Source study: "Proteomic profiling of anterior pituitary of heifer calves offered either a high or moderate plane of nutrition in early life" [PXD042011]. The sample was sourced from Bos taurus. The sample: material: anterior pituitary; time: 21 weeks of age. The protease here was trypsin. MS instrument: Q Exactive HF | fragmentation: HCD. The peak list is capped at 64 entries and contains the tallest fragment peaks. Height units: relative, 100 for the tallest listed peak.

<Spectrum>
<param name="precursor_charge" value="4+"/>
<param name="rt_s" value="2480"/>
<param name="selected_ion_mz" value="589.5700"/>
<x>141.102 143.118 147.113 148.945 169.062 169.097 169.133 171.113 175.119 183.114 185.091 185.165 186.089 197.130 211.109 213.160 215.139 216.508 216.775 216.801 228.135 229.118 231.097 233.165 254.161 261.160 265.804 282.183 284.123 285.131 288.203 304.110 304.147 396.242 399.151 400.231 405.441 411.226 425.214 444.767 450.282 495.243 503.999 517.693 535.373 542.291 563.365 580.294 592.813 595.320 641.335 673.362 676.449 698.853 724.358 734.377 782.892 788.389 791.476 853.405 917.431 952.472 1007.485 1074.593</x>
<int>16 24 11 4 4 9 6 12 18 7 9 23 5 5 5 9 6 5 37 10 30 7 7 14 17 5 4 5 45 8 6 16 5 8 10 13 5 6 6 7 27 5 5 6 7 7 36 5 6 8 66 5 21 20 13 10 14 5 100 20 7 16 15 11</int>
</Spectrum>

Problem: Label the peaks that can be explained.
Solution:
ion	m/z
b7	791.476
y12++	641.335
DPA internal	284.123
b5	563.365
VAG internal	228.135
b4	450.282
VA-CO internal	143.118
VI-CO internal	185.165
b6	676.449
y13++	698.853
y1	175.119
b2	254.161
PA-CO internal	141.102
y15++	782.892
y3	400.231
VA internal	171.113
b10	1074.593
DPAD internal	399.151
PA internal	169.097
VI internal	213.160
b7++	396.242
a5	535.373
LD internal	229.118
b8++	444.767
y10++	542.291
y11++	592.813
PV-CO internal	169.133
b5++	282.183
PV internal	197.130

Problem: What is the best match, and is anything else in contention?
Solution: PRPVILDPADPTGNVAGREPQR, 0.99

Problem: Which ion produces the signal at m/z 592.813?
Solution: mz=592.813; ion=y11++; description=the last 11 residues (TGNVAGREPQR), charge 2+

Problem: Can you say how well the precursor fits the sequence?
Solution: Calculated m/z: 589.5686; error: +2.3 ppm.

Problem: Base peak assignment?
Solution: The ion b7 accounts for m/z 791.476: the first 7 residues (PRPVILD), charge 1+.

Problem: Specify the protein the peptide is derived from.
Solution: 2'-5' oligoadenylate synthase (OAS1X, F1N009), residues 293 to 314; the same sequence is also encoded elsewhere (other genes: 2).